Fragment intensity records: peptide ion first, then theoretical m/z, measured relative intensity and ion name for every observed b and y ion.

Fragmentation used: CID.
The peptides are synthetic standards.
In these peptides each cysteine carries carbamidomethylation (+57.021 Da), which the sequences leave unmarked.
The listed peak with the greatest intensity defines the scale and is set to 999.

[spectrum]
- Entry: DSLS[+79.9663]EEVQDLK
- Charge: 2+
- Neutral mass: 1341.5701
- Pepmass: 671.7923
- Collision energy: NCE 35
203.066: 20 <b2>
260.197: 150 <y2>
316.150: 30 <b3>
366.200: 10 <y6(2+)>
375.224: 270 <y3>
483.149: 140 <b4>
503.282: 420 <y4>
514.221: 160 <y8(2+)>
570.763: 350 <y9(2+)>
602.351: 370 <y5>
612.191: 70 <b5>
614.279: 999 <y10(2+)>
731.393: 230 <y6>
741.234: 130 <b6>
840.302: 80 <b7>
860.436: 90 <y7>
968.361: 70 <b8>
1027.434: 579 <y8>
1083.388: 460 <b9>
1140.518: 10 <y9>
1196.472: 100 <b10>

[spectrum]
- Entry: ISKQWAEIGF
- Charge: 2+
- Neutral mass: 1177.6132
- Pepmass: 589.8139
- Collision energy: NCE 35
166.086: 50 <y1>
201.123: 100 <b2>
223.108: 549 <y2>
329.218: 90 <b3>
336.192: 430 <y3>
357.700: 30 <b6(2+)>
422.222: 130 <b7(2+)>
457.277: 280 <b4>
465.234: 509 <y4>
478.764: 400 <b8(2+)>
489.756: 50 <y8(2+)>
507.274: 999 <b9(2+)>
533.272: 90 <y9(2+)>
536.271: 440 <y5>
643.356: 539 <b5>
714.393: 589 <b6>
722.351: 210 <y6>
843.436: 869 <b7>
850.409: 140 <y7>
956.520: 869 <b8>
978.504: 240 <y8>
1013.541: 320 <b9>
1065.536: 150 <y9>

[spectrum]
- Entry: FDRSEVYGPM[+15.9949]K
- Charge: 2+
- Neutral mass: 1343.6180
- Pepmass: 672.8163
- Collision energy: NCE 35
263.103: 30 <b2>
294.148: 30 <y2>
355.681: 10 <y6(2+)>
391.201: 150 <y3>
419.204: 90 <b3>
420.202: 10 <y7(2+)>
448.222: 300 <y4>
449.209: 50 <b7(2+)>
463.718: 20 <y8(2+)>
477.719: 20 <b8(2+)>
506.236: 40 <b4>
526.246: 120 <b9(2+)>
541.769: 999 <y9(2+)>
599.282: 40 <y10(2+)>
599.763: 50 <b10(2+)>
611.286: 360 <y5>
635.278: 330 <b5>
710.354: 140 <y6>
734.347: 519 <b6>
839.397: 40 <y7>
897.410: 829 <b7>
926.429: 100 <y8>
954.432: 559 <b8>
1051.484: 30 <b9>
1198.520: 180 <b10>

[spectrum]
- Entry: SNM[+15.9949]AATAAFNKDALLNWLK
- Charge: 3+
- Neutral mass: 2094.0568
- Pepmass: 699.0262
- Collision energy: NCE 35
202.082: 20 <b2>
349.118: 70 <b3>
420.155: 40 <b4>
446.276: 20 <y3>
491.192: 40 <b5>
550.827: 30 <y9(2+)>
560.319: 90 <y4>
562.264: 10 <b11(2+)>
592.240: 20 <b6>
607.848: 50 <y10(2+)>
619.777: 40 <b12(2+)>
655.296: 80 <b13(2+)>
663.277: 40 <b7>
673.403: 200 <y5>
681.382: 240 <y11(2+)>
716.901: 70 <y12(2+)>
734.314: 20 <b8>
752.420: 210 <y13(2+)>
768.380: 20 <b15(2+)>
786.487: 100 <y6>
802.943: 519 <y14(2+)>
825.401: 20 <b16(2+)>
838.462: 699 <y15(2+)>
857.524: 60 <y7>
873.981: 999 <y16(2+)>
918.441: 30 <b17(2+)>
947.498: 719 <y17(2+)>
972.551: 70 <y8>
974.983: 40 <b18(2+)>

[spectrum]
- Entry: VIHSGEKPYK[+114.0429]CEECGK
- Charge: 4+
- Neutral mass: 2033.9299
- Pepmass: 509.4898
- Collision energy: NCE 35
213.160: 30 <b2>
350.219: 30 <b3>
364.165: 30 <y3>
376.208: 20 <b7(2+)>
391.644: 10 <y6(2+)>
418.559: 20 <b10(3+)>
424.735: 20 <b8(2+)>
428.850: 60 <y9(3+)>
437.251: 10 <b4>
471.903: 80 <b11(3+)>
493.208: 60 <y4>
494.272: 30 <b5>
514.562: 20 <y11(3+)>
533.569: 20 <y12(3+)>
557.931: 20 <b13(3+)>
562.580: 40 <y13(3+)>
608.266: 999 <y14(3+)>
611.275: 20 <b14(3+)>
622.250: 40 <y5>
623.315: 40 <b6>
627.336: 20 <b10(2+)>
630.282: 10 <b15(3+)>
642.771: 230 <y9(2+)>
645.961: 150 <y15(3+)>
707.351: 60 <b11(2+)>
751.410: 20 <b7>
771.872: 10 <b12(2+)>
782.281: 30 <y6>
799.851: 20 <y12(2+)>
843.367: 50 <y13(2+)>

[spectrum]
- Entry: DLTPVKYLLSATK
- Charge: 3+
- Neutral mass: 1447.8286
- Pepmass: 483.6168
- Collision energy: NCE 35
229.118: 160 <b2>
248.160: 10 <y2>
260.160: 50 <y5(2+)>
316.703: 20 <y6(2+)>
319.198: 60 <y3>
330.166: 210 <b3>
398.234: 40 <y7(2+)>
406.230: 310 <y4>
409.226: 30 <b7(2+)>
462.282: 20 <y8(2+)>
465.768: 300 <b8(2+)>
511.816: 10 <y9(2+)>
519.314: 380 <y5>
522.310: 70 <b9(2+)>
560.342: 929 <y10(2+)>
565.826: 20 <b10(2+)>
601.345: 70 <b11(2+)>
610.866: 999 <y11(2+)>
632.398: 40 <y6>
651.869: 10 <b12(2+)>
817.445: 60 <b7>
930.529: 30 <b8>

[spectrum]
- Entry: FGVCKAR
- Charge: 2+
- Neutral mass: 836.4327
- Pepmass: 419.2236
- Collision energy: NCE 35
175.119: 110 <y1>
205.097: 290 <b2>
246.156: 170 <y2>
267.644: 190 <y4(2+)>
304.166: 110 <b3>
317.179: 420 <y5(2+)>
345.689: 999 <y6(2+)>
374.251: 360 <y3>
464.196: 60 <b4>
534.282: 999 <y4>
592.291: 30 <b5>
633.350: 200 <y5>
663.328: 70 <b6>
690.372: 170 <y6>

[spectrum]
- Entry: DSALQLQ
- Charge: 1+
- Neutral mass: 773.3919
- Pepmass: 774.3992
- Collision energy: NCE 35
260.160: 10 <y2>
274.103: 40 <b3>
387.187: 130 <b4>
388.219: 90 <y3>
501.303: 60 <y4>
515.246: 250 <b5>
572.340: 50 <y5>
628.330: 999 <b6>

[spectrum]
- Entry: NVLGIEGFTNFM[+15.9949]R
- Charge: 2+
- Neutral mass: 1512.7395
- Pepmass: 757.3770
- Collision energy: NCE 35
322.154: 60 <y2>
327.203: 120 <b3>
384.224: 140 <b4>
469.223: 230 <y3>
497.308: 230 <b5>
565.769: 10 <y9(2+)>
583.266: 280 <y4>
594.279: 20 <y10(2+)>
626.351: 270 <b6>
650.821: 999 <y11(2+)>
683.372: 50 <b7>
684.313: 400 <y5>
700.356: 50 <y12(2+)>
830.441: 120 <b8>
831.382: 240 <y6>
888.403: 779 <y7>
931.488: 120 <b9>
1017.446: 739 <y8>
1045.531: 80 <b10>
1130.530: 110 <y9>
1187.551: 400 <y10>
1192.600: 60 <b11>
1300.635: 130 <y11>
1339.635: 60 <b12>

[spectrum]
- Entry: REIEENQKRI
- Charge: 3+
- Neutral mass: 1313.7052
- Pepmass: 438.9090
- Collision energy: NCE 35
264.642: 45 <b4(2+)>
286.151: 136 <b2>
288.203: 182 <y2>
329.164: 91 <b5(2+)>
329.703: 409 <y5(2+)>
386.185: 182 <b6(2+)>
394.225: 726 <y6(2+)>
399.235: 363 <b3>
416.298: 454 <y3>
450.215: 45 <b7(2+)>
515.288: 91 <y8(2+)>
528.278: 999 <b4>
544.357: 182 <y4>
657.320: 500 <b5>
658.399: 272 <y5>
771.363: 91 <b6>

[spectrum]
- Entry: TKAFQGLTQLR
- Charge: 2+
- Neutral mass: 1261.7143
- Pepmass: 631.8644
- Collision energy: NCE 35
230.150: 150 <b2>
288.203: 30 <y2>
301.187: 90 <b3>
416.262: 60 <y3>
448.255: 110 <b4>
517.309: 230 <y4>
576.314: 100 <b5>
581.341: 110 <y10(2+)>
687.415: 649 <y6>
746.420: 90 <b7>
815.473: 440 <y7>
847.467: 40 <b8>
962.542: 539 <y8>
975.526: 30 <b9>
1033.579: 999 <y9>
1088.610: 70 <b10>